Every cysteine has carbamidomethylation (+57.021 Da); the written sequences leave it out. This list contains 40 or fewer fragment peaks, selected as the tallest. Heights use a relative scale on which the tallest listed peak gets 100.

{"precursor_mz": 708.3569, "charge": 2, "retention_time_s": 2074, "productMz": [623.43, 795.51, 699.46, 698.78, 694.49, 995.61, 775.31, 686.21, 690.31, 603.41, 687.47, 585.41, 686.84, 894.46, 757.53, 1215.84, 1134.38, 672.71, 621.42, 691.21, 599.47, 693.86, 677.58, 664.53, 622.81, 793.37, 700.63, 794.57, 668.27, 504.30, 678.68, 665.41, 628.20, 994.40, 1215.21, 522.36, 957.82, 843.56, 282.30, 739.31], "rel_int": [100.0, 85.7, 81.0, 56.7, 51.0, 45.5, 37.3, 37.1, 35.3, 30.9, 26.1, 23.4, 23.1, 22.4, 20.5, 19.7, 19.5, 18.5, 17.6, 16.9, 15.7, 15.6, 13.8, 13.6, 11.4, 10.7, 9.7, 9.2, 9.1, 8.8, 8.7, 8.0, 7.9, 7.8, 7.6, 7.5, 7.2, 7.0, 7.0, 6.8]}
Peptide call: TVGYTVTAPEDTR(+6.02)
Match confidence: 99%
PTMs: a heavy SILAC label on R13; Elemental formula: C54[13C]6H96N16O23; Error: -3.0 ppm; Intensity explained: 54%; Bond coverage: 7 of 12; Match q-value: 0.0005; Protein: Phosphomannomutase 2 (Pmm2, Q9Z2M7); Location: 222-234; Species: Mus musculus
Fragment assignments: [(282.30, "y2"), (504.30, "b5-H2O"), (522.36, "b5"), (599.47, "y11-H2O++"), (603.41, "b6-H2O"), (621.42, "b6"), (623.43, "y5"), (694.49, "y6"), (699.46, "precursor-H2O++"), (793.37, "b8"), (795.51, "y7"), (894.46, "y8"), (995.61, "y9"), (1134.38, "b11"), (1215.84, "y11")]

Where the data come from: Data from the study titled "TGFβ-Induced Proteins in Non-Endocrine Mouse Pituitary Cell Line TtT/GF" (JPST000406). Sample organism: Mus musculus. Sample details: strain: TtT/GF; material: cultured cells; silac mix: vehicle (light) and TGFβ (heavy); fraction: fraction 3. The digest was prepared with trypsin. MS used: LTQ Orbitrap. Low-resolution MS/MS; allow 0.5 m/z on fragment masses.